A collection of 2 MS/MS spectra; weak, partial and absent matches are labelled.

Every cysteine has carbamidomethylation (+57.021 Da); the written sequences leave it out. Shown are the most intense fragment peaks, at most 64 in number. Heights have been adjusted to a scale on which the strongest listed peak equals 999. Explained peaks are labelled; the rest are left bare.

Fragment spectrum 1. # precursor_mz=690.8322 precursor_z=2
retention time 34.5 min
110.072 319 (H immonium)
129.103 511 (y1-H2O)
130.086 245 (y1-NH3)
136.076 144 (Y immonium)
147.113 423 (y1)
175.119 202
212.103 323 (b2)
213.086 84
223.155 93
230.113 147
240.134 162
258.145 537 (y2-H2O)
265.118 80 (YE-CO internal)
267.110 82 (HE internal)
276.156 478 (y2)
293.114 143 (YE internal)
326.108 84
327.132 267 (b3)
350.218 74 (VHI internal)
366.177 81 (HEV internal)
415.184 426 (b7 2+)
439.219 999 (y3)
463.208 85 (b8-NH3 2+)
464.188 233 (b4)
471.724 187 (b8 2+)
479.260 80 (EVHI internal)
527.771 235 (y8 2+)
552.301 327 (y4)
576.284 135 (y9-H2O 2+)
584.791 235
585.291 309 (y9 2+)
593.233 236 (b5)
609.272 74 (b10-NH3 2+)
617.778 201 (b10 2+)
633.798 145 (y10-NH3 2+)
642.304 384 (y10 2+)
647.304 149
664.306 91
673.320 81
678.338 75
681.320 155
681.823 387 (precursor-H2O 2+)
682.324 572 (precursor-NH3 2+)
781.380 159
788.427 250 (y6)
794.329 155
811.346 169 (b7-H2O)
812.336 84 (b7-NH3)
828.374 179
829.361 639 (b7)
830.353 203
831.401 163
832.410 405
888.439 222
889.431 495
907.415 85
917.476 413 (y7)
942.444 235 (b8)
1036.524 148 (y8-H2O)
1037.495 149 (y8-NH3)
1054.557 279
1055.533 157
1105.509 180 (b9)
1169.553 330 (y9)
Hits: {"PNN(+0.98)HEVHIYEK": 0.70, "PN(+0.98)NHEVHIYEK": 0.25}
The peaks do not settle the modification site.

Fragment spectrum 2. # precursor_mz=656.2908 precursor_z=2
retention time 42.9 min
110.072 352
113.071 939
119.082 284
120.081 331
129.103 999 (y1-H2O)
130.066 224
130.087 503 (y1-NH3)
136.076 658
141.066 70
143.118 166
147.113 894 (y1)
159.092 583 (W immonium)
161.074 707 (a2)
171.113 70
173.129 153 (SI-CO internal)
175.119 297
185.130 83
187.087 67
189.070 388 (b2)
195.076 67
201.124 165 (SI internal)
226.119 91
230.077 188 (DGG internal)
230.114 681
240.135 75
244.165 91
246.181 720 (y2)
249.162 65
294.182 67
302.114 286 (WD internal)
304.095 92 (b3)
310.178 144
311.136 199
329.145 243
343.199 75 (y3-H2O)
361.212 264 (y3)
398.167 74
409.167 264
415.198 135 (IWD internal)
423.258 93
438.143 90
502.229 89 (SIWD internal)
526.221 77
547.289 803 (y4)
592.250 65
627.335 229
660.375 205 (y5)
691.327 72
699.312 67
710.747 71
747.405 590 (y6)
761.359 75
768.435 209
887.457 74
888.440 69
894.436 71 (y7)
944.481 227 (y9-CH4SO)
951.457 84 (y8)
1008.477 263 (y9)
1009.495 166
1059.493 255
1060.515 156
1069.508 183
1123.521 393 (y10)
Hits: {"GMDGGM(+15.99)SIWDVK": 0.99}
Modifications: oxidation on M6 | Chemical formula: C55H86N14O19S2 | Precursor error: +2.7 ppm | Intensity explained: 54%

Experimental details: Sample species: Homo sapiens. Method used for fragmentation: HCD.